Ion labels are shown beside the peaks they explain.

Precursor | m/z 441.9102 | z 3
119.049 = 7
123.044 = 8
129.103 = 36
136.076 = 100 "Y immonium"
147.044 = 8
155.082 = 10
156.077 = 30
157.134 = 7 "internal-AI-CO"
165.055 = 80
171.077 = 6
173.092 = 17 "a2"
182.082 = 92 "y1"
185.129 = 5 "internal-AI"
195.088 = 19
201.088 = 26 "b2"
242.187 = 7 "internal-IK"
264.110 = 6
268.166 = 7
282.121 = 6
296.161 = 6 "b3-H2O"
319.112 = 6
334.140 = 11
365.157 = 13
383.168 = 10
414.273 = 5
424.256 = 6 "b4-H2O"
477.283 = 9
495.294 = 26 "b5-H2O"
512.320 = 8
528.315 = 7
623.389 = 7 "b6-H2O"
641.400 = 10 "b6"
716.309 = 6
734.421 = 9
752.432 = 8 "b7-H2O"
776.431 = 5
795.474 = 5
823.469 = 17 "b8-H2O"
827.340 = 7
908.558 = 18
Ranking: {"EAIKAKEALSTY": 0.90}
Mods: none | Theoretical neutral mass: 1322.7082 Da | Bonds covered: 3 of 11 | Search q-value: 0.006 | Source protein: F-ATPase gamma subunit (CELE_Y69A2AR.18, Q95XJ0) | Taxon: Caenorhabditis elegans

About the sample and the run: Origin (species): Caenorhabditis elegans. Experimental condition: strain: syp-4::ha(ie29); gfp::cosa-1(meIs8); genotype: HA-tagged SYP-4, GFP-tagged COSA-1; material: meiotic nuclei from germline; time: young adult (48 hours after L1); medium: peptone-enriched nematode growth medium with E. coli OP50; treatment: bait: anti-HA antibody (SYP-4::HA); extract: anti-HA immunoprecipitation, in-gel digestion. Proteins were proteolysed with chymotrypsin.